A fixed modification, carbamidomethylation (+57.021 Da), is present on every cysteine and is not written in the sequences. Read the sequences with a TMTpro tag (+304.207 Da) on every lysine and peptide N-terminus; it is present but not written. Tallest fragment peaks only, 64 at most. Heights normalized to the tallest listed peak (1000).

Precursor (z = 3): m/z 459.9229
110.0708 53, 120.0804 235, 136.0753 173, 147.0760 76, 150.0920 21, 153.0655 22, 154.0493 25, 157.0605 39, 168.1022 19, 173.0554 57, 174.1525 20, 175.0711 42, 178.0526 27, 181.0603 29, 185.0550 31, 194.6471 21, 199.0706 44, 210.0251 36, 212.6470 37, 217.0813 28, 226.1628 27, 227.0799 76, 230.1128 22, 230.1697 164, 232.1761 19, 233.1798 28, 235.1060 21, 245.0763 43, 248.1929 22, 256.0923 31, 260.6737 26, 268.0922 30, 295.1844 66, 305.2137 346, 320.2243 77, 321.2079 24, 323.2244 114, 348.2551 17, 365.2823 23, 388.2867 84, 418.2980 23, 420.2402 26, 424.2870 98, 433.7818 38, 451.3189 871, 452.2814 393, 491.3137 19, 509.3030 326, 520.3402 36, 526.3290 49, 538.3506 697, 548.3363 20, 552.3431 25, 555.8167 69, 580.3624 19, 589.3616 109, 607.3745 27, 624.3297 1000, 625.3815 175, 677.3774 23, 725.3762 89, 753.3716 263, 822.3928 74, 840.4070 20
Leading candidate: FGDESSK
Estimated confidence: near certain
Formula: C48[13C]14H98N10[15N]4O20
Matched intensity: 74%
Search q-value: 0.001
Stretches of unproven order: none
Peak labels:
110.0708 53 [none], 120.0804 235 [imm. F], 136.0753 173 [none], 147.0760 76 [internal SS-CO], 150.0920 21 [none], 153.0655 22 [none], 154.0493 25 [none], 157.0605 39 [internal SS-H2O], 168.1022 19 [none], 173.0554 57 [internal GD], 174.1525 20 [none], 175.0711 42 [internal SS], 178.0526 27 [none], 181.0603 29 [none], 185.0550 31 [none], 194.6471 21 [none], 199.0706 44 [internal ES-H2O], 210.0251 36 [none], 212.6470 37 [none], 217.0813 28 [internal ES], 226.1628 27 [y1++], 227.0799 76 [none], 230.1128 22 [none], 230.1697 164 [none], 232.1761 19 [none], 233.1798 28 [none], 235.1060 21 [none], 245.0763 43 [internal DE], 248.1929 22 [none], 256.0923 31 [none], 260.6737 26 [y2-H2O++], 268.0922 30 [none], 295.1844 66 [none], 305.2137 346 [intact tag], 320.2243 77 [none], 321.2079 24 [none], 323.2244 114 [none], 348.2551 17 [none], 365.2823 23 [none], 388.2867 84 [none], 418.2980 23 [none], 420.2402 26 [none], 424.2870 98 [a1+], 433.7818 38 [none], 451.3189 871 [y1+], 452.2814 393 [b1+], 491.3137 19 [none], 509.3030 326 [b2+], 520.3402 36 [y2-H2O+], 526.3290 49 [none], 538.3506 697 [y2+], 548.3363 20 [none], 552.3431 25 [none], 555.8167 69 [none], 580.3624 19 [none], 589.3616 109 [none], 607.3745 27 [y3-H2O+], 624.3297 1000 [b3+], 625.3815 175 [y3+], 677.3774 23 [none], 725.3762 89 [a4+], 753.3716 263 [b4+], 822.3928 74 [b5-H2O+], 840.4070 20 [b5+]

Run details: Digestion of the proteins employed trypsin. The data come from Orbitrap Exploris 480. Note that fragments of known charge are reported as if singly charged.